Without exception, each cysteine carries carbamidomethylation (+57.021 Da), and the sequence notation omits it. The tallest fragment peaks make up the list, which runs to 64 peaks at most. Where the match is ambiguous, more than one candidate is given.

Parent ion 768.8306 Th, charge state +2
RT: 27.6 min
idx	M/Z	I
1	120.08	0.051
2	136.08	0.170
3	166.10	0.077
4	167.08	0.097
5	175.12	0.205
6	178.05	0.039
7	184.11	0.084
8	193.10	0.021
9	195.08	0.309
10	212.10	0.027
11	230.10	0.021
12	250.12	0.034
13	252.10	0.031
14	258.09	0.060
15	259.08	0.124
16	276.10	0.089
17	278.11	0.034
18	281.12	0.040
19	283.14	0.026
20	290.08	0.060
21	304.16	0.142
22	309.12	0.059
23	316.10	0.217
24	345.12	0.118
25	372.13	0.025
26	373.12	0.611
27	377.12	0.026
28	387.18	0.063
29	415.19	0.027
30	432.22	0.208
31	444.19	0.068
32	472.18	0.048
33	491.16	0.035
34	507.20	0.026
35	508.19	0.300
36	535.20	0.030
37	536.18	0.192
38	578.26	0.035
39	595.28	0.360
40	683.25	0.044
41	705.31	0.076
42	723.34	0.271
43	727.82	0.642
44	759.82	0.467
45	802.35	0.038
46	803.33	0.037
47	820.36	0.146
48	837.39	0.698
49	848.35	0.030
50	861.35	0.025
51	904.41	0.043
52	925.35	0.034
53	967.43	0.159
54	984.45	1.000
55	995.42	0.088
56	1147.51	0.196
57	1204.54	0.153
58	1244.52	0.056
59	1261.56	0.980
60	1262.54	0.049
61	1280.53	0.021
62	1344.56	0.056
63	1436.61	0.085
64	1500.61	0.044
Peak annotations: imm. F 120.08, imm. Y 136.08, y1 175.12, b2-CH4SO 212.10, b2-H2O 258.09, b2-NH3 259.08, b2 276.10, internal-GGY 278.11, y2 304.16, b3-NH3 316.10, b4-H2O 372.13, b4-NH3 373.12, y3-NH3 415.19, y3 432.22, b5-H2O 535.20, b5-NH3 536.18, y4-NH3 578.26, y4 595.28, b6-NH3 683.25, y5 723.34, parent-H2O++ 759.82, y6-NH3 820.36, y6 837.39, b8-NH3 925.35, y7-NH3 967.43, y7 984.45, y8 1147.51, y9 1204.54, y10-NH3 1244.52, y10 1261.56
Best hit: QM[Oxidation]GGYFNQYQER
Reliability: confident
Other contenders: none
Chemical formula: C66H93N19O22S
Precursor error: +0.2 ppm
Share of listed intensity explained: 71%
Observed mass: 1535.647 Da
Residues the ladder does not order: Q1-M2

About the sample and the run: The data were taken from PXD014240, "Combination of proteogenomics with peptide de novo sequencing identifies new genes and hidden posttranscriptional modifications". Organism(s): Sordaria macrospora. Recorded for this sample: strain: R19027 (wild type); genotype: wild type; genome: PRJNA391581; material: mycelium; time: 7 days; medium: BMM liquid medium; method: trypsin digestion, pH 8. The proteins underwent trypsin digestion.